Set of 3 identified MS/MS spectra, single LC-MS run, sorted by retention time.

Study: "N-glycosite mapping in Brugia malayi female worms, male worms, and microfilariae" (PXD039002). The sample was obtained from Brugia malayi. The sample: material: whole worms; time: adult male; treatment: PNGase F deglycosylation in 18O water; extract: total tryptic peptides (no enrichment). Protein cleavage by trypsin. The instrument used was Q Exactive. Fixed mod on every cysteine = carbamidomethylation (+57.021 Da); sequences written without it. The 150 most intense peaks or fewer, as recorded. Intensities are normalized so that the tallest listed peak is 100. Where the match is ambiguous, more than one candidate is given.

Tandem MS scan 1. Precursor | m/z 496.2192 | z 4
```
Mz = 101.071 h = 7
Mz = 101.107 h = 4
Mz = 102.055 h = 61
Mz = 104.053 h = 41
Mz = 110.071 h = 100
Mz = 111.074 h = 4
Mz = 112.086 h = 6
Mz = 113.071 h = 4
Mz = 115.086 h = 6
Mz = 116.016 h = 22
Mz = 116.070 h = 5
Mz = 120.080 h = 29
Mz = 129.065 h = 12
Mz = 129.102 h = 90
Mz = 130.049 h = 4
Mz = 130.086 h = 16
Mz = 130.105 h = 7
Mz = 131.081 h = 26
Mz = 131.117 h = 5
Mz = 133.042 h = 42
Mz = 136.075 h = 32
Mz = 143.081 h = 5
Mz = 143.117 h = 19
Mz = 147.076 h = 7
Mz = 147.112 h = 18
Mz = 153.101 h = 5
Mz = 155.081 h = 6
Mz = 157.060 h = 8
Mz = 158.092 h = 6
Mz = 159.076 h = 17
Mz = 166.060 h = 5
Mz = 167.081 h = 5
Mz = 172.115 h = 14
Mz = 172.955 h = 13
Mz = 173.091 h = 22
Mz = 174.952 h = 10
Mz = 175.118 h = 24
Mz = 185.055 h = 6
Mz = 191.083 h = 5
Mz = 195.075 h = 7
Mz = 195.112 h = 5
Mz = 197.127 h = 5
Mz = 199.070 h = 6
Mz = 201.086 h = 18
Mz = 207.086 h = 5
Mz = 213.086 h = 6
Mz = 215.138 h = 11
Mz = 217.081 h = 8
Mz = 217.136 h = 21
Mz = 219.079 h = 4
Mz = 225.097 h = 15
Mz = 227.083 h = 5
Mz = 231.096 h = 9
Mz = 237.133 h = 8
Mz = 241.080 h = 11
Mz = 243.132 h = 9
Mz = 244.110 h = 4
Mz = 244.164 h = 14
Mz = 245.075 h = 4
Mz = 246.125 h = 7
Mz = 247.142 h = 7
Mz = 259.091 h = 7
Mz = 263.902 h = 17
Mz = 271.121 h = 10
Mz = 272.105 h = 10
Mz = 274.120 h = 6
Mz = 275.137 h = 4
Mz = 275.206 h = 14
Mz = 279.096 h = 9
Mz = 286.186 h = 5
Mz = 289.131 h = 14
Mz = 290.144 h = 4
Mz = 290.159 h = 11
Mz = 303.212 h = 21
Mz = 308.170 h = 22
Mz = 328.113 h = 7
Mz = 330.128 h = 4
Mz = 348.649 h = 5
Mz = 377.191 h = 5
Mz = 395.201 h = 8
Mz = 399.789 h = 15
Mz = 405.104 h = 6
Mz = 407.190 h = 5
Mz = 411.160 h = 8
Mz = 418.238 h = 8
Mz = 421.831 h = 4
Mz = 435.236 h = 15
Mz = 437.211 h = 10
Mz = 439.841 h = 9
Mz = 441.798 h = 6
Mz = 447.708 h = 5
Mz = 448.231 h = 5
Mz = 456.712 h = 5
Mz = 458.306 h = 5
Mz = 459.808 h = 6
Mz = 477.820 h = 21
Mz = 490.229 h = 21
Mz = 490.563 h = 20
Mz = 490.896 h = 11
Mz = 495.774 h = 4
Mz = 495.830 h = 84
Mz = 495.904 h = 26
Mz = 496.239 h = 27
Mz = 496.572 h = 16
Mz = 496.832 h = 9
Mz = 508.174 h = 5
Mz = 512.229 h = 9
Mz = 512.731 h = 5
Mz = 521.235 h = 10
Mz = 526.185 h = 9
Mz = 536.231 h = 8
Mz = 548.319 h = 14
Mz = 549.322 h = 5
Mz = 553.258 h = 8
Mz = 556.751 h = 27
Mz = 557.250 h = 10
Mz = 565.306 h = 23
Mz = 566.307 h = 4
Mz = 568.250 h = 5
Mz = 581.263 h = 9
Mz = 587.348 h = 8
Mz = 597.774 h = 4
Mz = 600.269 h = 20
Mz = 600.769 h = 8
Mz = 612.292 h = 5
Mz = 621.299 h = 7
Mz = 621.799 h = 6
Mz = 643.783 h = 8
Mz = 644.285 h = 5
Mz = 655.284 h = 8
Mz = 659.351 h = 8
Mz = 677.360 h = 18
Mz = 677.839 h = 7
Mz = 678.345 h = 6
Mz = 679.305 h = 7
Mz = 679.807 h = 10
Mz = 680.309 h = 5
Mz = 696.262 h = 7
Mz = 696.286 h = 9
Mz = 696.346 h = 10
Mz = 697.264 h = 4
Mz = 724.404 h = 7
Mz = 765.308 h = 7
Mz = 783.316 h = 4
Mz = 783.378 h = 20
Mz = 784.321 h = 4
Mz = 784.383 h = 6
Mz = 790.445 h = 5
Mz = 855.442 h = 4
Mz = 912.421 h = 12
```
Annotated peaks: 147.112 y_1, 303.212 y_2, 418.238 y_3, 565.306 y_4, 696.346 y_5, 783.378 y_6, 912.421 y_7, 456.712 y_7^2+, 521.235 y_8^2+, 556.751 y_9^2+, 600.269 y_10^2+, 643.783 y_11^2+, 308.170 b_3, 395.201 b_4, 581.263 b_6, 696.286 b_7, 348.649 b_7^2+, 783.316 b_8, 129.102 y_1-18, 130.086 y_1-17, 286.186 y_2-17, 447.708 y_7-18^2+, 512.229 y_8-18^2+, 153.101 b_2-18, 290.159 b_3-18, 377.191 b_4-18, 448.231 b_5-18, 765.308 b_8-18, 143.117 a_2, 330.128 int(AEE), 411.160 int(HSAD), 101.107 immonium K, 102.055 immonium E, 104.053 immonium M, 110.071 immonium H, 112.086 immonium R-17, 120.080 immonium F, 111.074 immonium H isotope, 130.105 y_1-18 isotope, 512.731 y_8-18^2+ isotope, 557.250 y_9^2+ isotope, 566.307 y_4 isotope, 600.769 y_10^2+ isotope, 644.285 y_11^2+ isotope, 784.321 b_8 isotope, 784.383 y_6 isotope
Leading candidate: AVHSADDSSAEESMFDRK
Confidence: 0.99
Other contenders: nothing close

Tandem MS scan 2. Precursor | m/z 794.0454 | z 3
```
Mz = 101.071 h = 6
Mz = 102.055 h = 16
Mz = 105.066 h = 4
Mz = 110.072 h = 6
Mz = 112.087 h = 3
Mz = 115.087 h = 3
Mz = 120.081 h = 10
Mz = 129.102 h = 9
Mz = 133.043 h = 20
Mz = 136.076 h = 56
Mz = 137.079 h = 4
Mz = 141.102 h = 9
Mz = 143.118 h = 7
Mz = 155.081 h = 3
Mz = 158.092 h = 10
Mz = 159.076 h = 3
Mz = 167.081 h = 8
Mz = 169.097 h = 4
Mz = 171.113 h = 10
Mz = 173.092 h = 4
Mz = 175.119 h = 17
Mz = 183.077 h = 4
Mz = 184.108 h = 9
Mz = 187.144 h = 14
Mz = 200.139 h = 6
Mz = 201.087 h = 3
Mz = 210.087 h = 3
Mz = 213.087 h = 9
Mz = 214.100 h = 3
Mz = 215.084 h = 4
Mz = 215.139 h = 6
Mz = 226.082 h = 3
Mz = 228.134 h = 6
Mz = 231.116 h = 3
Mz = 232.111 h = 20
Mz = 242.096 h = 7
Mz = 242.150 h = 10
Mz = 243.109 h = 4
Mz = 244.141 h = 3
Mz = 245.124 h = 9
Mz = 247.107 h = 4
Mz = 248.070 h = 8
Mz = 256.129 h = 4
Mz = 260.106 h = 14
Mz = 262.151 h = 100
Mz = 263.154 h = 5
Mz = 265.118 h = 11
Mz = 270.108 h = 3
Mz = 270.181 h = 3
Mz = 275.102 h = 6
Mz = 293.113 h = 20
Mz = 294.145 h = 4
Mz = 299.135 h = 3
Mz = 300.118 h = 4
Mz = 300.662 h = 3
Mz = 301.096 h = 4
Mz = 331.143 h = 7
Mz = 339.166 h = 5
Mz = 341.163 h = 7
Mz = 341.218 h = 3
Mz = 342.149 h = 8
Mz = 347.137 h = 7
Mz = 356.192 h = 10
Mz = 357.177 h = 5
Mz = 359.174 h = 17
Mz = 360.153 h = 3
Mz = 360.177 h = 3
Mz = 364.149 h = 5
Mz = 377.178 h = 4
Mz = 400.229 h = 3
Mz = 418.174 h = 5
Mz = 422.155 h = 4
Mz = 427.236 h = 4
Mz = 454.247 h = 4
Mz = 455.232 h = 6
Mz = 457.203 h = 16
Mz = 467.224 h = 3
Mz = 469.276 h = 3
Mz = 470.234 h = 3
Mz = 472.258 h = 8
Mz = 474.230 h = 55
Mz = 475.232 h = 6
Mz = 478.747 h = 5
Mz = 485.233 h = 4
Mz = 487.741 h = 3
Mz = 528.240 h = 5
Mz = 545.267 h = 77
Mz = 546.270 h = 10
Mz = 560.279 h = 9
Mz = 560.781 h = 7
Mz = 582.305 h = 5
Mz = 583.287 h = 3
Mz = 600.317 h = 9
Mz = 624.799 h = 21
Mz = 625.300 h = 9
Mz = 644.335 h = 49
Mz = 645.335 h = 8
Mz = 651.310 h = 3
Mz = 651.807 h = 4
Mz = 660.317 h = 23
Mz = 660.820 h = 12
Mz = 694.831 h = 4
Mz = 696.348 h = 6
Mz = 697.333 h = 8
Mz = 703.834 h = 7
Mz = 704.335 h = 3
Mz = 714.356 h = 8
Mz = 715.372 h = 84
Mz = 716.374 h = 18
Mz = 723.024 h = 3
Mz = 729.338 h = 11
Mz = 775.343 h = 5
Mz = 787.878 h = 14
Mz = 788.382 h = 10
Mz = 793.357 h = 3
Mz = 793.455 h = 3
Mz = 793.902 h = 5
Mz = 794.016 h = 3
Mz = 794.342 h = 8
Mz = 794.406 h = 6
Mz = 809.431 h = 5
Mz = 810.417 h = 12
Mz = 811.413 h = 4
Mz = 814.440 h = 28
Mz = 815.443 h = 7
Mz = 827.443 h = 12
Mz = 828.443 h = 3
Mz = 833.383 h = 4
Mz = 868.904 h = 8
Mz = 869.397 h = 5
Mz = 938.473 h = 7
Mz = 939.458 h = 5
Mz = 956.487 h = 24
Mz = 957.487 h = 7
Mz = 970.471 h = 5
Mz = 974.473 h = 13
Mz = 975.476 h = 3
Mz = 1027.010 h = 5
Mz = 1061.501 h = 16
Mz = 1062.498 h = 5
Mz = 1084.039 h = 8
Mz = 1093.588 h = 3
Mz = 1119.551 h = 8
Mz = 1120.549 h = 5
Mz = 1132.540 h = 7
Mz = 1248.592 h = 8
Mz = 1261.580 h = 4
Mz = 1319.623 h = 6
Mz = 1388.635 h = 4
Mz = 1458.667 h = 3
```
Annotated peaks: 175.119 y_1, 262.151 y_2, 377.178 y_3, 474.230 y_4, 545.267 y_5, 644.335 y_6, 715.372 y_7, 814.440 y_8, 974.473 y_9, 487.741 y_9^2+, 1061.501 y_10, 1132.540 y_11, 1261.580 y_12, 260.106 b_2, 359.174 b_3, 472.258 b_4, 600.317 b_5, 714.356 b_6, 827.443 b_7, 956.487 b_8, 1119.551 b_9, 1248.592 b_10, 1319.623 b_11, 158.092 y_1-17, 244.141 y_2-18, 245.124 y_2-17, 360.153 y_3-17, 457.203 y_4-17, 528.240 y_5-17, 242.096 b_2-18, 341.163 b_3-18, 342.149 b_3-17, 454.247 b_4-18, 455.232 b_4-17, 582.305 b_5-18, 583.287 b_5-17, 696.348 b_6-18, 697.333 b_6-17, 809.431 b_7-18, 810.417 b_7-17, 938.473 b_8-18, 939.458 b_8-17, 101.071 a_1, 232.111 a_2, 141.102 int(AP-28), 143.118 int(VA-28), 159.076 int(AS), 169.097 int(AP), 171.113 int(VA), 173.092 int(EA-28), 183.077 int(EA-18), 200.139 int(NI-28), 201.087 int(EA), 213.087 int(PD), 228.134 int(NI), 231.116 int(MV), 242.150 int(LQ), 243.109 int(QN), 248.070 int(SC), 265.118 int(EY-28), 270.181 int(VAV), 275.102 int(EY-18), 293.113 int(EY), 300.118 int(PDS), 331.143 int(CVA), 339.166 int(NIE-18), 341.218 int(VLQ), 347.137 int(SCV), 356.192 int(LQN), 357.177 int(NIE), 364.149 int(YEA), 418.174 int(ASCV), 422.155 int(EYE), 469.276 int(LQNI), 485.233 int(QNIE), 102.055 immonium E, 112.087 immonium R-17, 133.043 immonium C(cam), 136.076 immonium Y, 137.079 immonium Y isotope, 263.154 y_2 isotope, 360.177 b_3 isotope, 475.232 y_4 isotope, 546.270 y_5 isotope, 645.335 y_6 isotope, 716.374 y_7 isotope, 811.413 b_7-17 isotope, 815.443 y_8 isotope, 828.443 b_7 isotope, 957.487 b_8 isotope, 975.476 y_9 isotope, 1062.498 y_10 isotope, 1120.549 b_9 isotope
Leading candidate: QMVLQNIEYEASCVAVAPDSR
Confidence: 0.99
Other contenders: nothing close

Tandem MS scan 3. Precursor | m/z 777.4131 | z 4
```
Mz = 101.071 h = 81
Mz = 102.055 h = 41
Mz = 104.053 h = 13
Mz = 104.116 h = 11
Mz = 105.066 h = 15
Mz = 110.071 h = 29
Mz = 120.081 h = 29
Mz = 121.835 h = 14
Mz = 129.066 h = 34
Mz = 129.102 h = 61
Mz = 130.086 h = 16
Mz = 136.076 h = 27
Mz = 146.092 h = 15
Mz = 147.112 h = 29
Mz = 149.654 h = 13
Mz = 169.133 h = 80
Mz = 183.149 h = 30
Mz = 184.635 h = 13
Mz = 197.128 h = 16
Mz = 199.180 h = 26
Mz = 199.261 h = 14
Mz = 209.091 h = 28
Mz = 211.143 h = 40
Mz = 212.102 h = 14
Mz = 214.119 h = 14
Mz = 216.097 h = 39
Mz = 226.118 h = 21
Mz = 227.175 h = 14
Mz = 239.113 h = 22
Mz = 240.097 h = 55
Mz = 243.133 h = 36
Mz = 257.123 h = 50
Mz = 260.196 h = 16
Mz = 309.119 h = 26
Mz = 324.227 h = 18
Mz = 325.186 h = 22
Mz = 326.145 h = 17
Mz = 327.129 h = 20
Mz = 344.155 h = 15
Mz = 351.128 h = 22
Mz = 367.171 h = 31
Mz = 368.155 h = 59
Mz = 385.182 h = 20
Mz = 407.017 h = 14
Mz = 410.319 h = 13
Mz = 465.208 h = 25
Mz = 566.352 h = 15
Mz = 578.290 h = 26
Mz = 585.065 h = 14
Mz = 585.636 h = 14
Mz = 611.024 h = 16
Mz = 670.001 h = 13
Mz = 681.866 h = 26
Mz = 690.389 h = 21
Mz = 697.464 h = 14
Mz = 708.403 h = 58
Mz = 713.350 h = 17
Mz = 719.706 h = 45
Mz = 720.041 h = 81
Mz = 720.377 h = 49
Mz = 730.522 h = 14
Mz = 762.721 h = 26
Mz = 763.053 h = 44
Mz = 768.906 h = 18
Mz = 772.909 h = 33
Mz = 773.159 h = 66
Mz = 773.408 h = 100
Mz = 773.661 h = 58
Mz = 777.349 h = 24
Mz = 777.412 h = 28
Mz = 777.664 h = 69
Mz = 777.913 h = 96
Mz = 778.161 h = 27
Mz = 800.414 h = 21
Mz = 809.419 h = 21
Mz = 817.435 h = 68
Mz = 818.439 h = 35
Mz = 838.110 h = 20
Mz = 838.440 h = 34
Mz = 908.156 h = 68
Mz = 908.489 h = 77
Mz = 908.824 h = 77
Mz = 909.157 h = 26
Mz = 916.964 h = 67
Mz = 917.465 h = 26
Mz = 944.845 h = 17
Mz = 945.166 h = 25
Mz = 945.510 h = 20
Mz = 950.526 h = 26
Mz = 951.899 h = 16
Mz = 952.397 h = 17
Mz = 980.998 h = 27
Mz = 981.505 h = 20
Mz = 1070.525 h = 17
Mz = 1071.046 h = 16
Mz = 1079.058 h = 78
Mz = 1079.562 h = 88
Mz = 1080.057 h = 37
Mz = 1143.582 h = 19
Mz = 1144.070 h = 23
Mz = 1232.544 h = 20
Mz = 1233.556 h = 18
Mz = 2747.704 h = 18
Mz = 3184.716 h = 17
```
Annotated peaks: 147.112 y_1, 260.196 y_2, 817.435 y_8, 809.419 y_15^2+, 916.964 y_17^2+, 980.998 y_18^2+, 1079.058 y_20^2+, 719.706 y_20^3+, 1143.582 y_21^2+, 762.721 y_21^3+, 800.414 y_22^3+, 838.110 y_23^3+, 908.156 y_25^3+, 257.123 b_2, 385.182 b_3, 708.403 b_6, 950.526 b_8, 129.102 y_1-18, 130.086 y_1-17, 239.113 b_2-18, 240.097 b_2-17, 367.171 b_3-18, 368.155 b_3-17, 465.208 b_4-17, 578.290 b_5-17, 690.389 b_6-18, 101.071 a_1, 772.909 parent-18^4+, 773.159 parent-17^4+, 777.412 parent^4+, 169.133 int(PV-28), 183.149 int(PL-28), 197.128 int(PV), 199.180 int(LL-28), 211.143 int(PL), 216.097 int(QS), 226.118 int(QP), 227.175 int(LL), 243.133 int(LE), 324.227 int(PLL), 325.186 int(PVQ), 326.145 int(QSQ-18), 344.155 int(QSQ), 566.352 int(PLLLE), 102.055 immonium E, 720.041 y_20^3+ isotope, 720.377 y_20^3+ 2nd isotope, 763.053 y_21^3+ isotope, 773.408 parent-17^4+ isotope, 773.661 parent-17^4+ 2nd isotope, 777.664 parent^4+ isotope, 777.913 parent^4+ 2nd isotope, 778.161 parent^4+ 3rd isotope, 818.439 y_8 isotope, 838.440 y_23^3+ isotope, 908.489 y_25^3+ isotope, 908.824 y_25^3+ 2nd isotope, 909.157 y_25^3+ 3rd isotope, 917.465 y_17^2+ isotope, 981.505 y_18^2+ isotope, 1079.562 y_20^2+ isotope, 1080.057 y_20^2+ 2nd isotope
Leading candidate: QQQPLLLEPVQSQVTDDKNKPSSGQTIK
Confidence: 0.90
Other contenders: nothing close